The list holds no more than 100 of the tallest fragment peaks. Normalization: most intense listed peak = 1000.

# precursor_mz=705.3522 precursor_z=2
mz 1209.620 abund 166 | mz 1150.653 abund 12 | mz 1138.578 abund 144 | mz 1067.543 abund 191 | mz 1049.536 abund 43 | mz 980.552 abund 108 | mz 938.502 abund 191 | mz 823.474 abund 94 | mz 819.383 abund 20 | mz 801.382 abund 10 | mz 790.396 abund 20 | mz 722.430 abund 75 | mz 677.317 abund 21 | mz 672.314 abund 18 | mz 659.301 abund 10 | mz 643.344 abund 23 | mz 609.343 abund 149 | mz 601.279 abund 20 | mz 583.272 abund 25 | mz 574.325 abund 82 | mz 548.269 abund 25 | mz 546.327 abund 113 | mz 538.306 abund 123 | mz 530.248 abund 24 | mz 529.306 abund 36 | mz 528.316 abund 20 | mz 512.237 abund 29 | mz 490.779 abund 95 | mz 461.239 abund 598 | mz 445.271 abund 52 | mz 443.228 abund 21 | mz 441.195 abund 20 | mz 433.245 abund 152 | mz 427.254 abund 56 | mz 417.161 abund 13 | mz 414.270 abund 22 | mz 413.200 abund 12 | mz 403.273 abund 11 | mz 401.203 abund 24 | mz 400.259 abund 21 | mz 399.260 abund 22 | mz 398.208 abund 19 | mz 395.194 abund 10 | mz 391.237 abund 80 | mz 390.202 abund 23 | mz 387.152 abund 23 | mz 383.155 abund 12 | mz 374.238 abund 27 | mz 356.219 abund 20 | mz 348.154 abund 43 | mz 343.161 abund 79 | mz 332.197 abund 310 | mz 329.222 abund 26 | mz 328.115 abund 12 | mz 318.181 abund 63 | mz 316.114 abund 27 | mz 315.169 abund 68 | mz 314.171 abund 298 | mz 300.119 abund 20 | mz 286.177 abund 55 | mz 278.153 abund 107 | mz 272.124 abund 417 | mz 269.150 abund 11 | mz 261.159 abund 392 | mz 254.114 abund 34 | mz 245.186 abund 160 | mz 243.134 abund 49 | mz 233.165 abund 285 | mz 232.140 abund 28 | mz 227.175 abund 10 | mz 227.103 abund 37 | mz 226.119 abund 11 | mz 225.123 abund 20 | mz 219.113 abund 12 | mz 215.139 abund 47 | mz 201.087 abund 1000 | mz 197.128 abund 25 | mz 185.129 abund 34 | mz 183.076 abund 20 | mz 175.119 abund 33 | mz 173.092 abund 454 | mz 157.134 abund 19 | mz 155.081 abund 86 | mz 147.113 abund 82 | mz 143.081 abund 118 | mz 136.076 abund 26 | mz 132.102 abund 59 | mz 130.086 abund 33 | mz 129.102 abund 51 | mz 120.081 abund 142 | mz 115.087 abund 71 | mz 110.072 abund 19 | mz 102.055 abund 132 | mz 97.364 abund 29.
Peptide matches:
#1 AEAAEDTIAFLMK (prob. 99%)
PTMs: none | Elemental formula: C62H100N14O21S | Calculated mass: 1408.6908 Da | Error: -0.7 ppm | Share of listed intensity explained: 74% | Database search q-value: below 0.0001 | Source protein: Mucoidy inhibitor MuiA family protein (Pden_2776, A1B5R6) | Protein positions: 126-138
Fragment ions: E immonium 102.055 | int(AA-CO) 115.087 | F immonium 120.081 | y1-H2O 129.102 | y1-NH3 130.086 | int(AA) 143.081 | y1 147.113 | int(IA-CO) 157.134 | a2 173.092 | b2-H2O 183.076 | int(IA) 185.129 | int(TI-H2O) 197.128 | b2 201.087 | int(TI) 215.139 | int(AF) 219.113 | int(FL-CO) 233.165 | b3-H2O 254.114 | int(FL) 261.159 | b3 272.124 | y2 278.153 | int(TIA) 286.177 | int(AED) 316.114 | int(IAF) 332.197 | b4 343.161 | int(AAED) 387.152 | y3 391.237 | int(DTIA) 401.203 | int(AEDT) 417.161 | int(TIAF) 433.245 | y8-NH3²⁺ 461.239 | y4 538.306 | y5 609.343 | y6 722.430 | y7 823.474 | y8 938.502 | y9-H2O 1049.536 | y9 1067.543 | y10 1138.578 | y11 1209.620

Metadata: The material is from Paracoccus denitrificans SD1. Sample conditions: material: cells. enzyme=trypsin. Run on Orbitrap Exploris 480, fragmented with HCD.